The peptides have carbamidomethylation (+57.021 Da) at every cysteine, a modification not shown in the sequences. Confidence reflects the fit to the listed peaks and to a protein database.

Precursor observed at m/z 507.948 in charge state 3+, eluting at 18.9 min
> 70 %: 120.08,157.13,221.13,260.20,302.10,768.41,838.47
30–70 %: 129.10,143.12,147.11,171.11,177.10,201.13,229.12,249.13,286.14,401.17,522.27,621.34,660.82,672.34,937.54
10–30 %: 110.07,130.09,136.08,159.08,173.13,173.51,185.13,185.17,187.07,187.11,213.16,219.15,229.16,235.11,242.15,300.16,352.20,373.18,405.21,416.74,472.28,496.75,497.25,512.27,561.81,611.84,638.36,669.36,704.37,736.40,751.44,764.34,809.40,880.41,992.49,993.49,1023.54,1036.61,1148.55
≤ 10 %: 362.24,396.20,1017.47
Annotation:
a2 157.13
y7 838.47
int DAD 302.10
imm. F 120.08
int ADV 286.14
y8 937.54
y1 147.11
y1-H2O 129.10
int DADV 401.17
b2 185.13
y12++ 669.36
y5 638.36
y1-NH3 130.09
y6 751.44
b3 300.16
y11++ 611.84
y9 1036.61
y3 362.24
Best hit: ALDADVVSIEFSKK (confidence 0.99)
Mods: none
Explained intensity: 38%
Bond coverage: 9 of 13
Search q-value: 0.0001
Protein match: 5-methyltetrahydropteroyltriglutamate--homocysteine methyltransferase (MET6, P05694)
Protein positions: 668-681
Taxon: Saccharomyces cerevisiae
Residues whose order the peaks leave open: A1-L2, A4-D5, E10-F11, S12-K13

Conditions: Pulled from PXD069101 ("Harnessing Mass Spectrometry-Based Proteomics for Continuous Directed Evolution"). The sample analysed here came from Saccharomyces cerevisiae. Conditions of this sample: method: nano C18 LC, Orbitrap Fusion DDA, label-free. Enzyme: trypsin. The data were collected using HCD fragmentation.